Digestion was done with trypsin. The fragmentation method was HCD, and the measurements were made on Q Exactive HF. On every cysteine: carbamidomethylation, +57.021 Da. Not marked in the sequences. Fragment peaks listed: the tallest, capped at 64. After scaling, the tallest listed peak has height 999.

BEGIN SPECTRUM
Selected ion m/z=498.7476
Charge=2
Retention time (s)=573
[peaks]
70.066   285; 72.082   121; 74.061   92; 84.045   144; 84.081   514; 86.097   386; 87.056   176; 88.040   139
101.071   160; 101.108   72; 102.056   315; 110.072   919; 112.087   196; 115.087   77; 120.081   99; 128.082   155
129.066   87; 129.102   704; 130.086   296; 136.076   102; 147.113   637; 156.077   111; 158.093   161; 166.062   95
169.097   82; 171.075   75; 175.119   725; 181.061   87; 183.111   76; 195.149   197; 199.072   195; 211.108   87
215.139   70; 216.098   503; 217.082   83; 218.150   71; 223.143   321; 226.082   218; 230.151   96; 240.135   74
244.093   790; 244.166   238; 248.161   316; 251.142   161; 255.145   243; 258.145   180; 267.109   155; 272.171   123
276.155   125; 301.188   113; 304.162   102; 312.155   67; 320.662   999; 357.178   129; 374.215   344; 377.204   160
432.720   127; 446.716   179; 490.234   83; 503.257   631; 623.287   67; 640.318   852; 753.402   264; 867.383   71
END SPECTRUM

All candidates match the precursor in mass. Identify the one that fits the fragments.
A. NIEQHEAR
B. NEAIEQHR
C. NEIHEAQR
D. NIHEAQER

Which one? C, NEIHEAQR. Looking at matched b and y ions, we get 4 for A, 4 for B, 9 for C and 3 for D.

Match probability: 99%
Annotated peaks: y5^2 (320.66) | imm(H) (110.07) | y5 (640.32) | b2 (244.09) | y1 (175.12) | y4 (503.26) | a2 (216.10) | imm(L/I) (86.10) | y3 (374.22) | imm(E) (102.06) | y6 (753.40) | b2-H2O (226.08) | imm(R-NH3) (112.09) | a1 (87.06) | y1-NH3 (158.09) | imm(Q) (101.07) | y6^2 (377.20) | internal HE (267.11) | imm(E-H2O) (84.05) | b3 (357.18) | y7-H2O^2 (432.72) | prec-NH3^2 (490.23)